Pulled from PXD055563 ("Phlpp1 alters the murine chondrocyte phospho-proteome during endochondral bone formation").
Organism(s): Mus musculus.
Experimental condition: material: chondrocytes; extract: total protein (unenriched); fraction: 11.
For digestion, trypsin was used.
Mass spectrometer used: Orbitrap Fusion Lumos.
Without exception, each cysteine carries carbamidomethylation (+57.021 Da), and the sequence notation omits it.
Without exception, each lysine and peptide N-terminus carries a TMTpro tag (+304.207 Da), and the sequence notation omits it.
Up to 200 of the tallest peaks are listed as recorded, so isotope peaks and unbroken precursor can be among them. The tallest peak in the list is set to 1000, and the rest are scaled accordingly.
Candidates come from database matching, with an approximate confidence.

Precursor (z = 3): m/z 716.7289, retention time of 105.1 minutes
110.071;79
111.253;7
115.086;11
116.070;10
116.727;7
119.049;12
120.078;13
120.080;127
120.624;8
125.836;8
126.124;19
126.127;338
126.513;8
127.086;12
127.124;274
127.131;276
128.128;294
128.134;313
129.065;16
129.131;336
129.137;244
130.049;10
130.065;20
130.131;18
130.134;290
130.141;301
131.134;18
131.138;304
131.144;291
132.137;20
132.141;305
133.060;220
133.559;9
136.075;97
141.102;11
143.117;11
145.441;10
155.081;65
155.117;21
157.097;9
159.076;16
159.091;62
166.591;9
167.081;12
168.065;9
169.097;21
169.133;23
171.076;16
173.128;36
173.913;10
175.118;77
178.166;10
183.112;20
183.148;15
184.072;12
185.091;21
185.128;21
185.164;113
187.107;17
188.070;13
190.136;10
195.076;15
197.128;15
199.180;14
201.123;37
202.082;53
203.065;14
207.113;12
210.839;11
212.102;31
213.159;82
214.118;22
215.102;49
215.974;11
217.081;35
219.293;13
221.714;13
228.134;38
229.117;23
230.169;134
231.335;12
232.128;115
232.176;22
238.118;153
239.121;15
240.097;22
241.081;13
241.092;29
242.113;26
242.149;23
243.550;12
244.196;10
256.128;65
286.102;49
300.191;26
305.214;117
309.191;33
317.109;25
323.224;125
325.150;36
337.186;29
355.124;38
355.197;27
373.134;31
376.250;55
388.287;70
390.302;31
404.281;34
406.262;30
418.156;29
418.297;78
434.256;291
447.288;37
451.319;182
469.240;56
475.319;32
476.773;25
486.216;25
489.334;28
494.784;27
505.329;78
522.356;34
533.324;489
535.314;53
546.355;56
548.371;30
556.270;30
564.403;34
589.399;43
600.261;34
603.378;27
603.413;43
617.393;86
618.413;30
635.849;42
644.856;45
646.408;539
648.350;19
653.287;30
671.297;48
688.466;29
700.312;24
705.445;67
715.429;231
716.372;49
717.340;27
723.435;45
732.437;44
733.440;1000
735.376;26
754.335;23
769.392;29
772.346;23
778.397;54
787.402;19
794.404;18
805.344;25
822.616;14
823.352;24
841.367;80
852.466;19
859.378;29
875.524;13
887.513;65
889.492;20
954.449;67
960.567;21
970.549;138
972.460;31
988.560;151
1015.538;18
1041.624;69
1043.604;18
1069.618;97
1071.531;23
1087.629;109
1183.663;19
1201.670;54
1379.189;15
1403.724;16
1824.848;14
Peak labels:
* 232.128 = y2
* 434.256 = b1
* 533.324 = b2
* 646.408 = b3
* 733.440 = b4
* 887.513 = b6
* 988.560 = b7
* 1087.629 = b8
* 1201.670 = b9
* 1403.724 = b11
* 214.118 = y2-H2O
* 215.102 = y2-NH3
* 970.549 = b7-H2O
* 1069.618 = b8-H2O
* 1183.663 = b9-H2O
* 406.262 = a1
* 505.329 = a2
* 618.413 = a3
* 705.445 = a4
* 960.567 = a7
* 127.086 = int. PG-CO
* 155.081 = int. PG
* 157.097 = int. SP-CO
* 159.076 = int. GT
* 167.081 = int. SP-H2O
* 173.128 = int. LS-CO
* 183.112 = int. LS-H2O
* 184.072 = int. NS-H2O
* 185.091 = int. SP
* 185.164 = int. VL-CO
* 201.123 = int. LS
* 202.082 = int. NS
* 203.065 = int. SD
* 213.159 = int. VL
* 217.081 = int. DT
* 238.118 = int. PGT-H2O
* 242.113 = int. SPG
* 256.128 = int. PGT
* 300.191 = int. VLS
* 317.109 = int. NSD
* 355.197 = int. LSPG
* 418.156 = int. NSDT
* 469.240 = int. PGTVN
* 556.270 = int. PGTVNS
* 305.214 = whole tag
* 126.124 = tag reporter
* 126.127 = tag reporter
* 127.124 = tag reporter
* 127.131 = tag reporter
* 128.128 = tag reporter
* 128.134 = tag reporter
* 129.131 = tag reporter
* 129.137 = tag reporter
* 130.131 = tag reporter
* 130.134 = tag reporter
* 130.141 = tag reporter
* 131.134 = tag reporter
* 131.138 = tag reporter
* 131.144 = tag reporter
* 132.137 = tag reporter
* 132.141 = tag reporter
* 239.121 = int. PGT-H2O iso1
Candidates, best first:
#1 EVLSPGTVNSDTSLVLVN - 99%
Molecular formula: C87[13C]7H159N21[15N]2O33
Bond coverage: 10 of 17
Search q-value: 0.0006
Precursor neutral mass: 2147.165 Da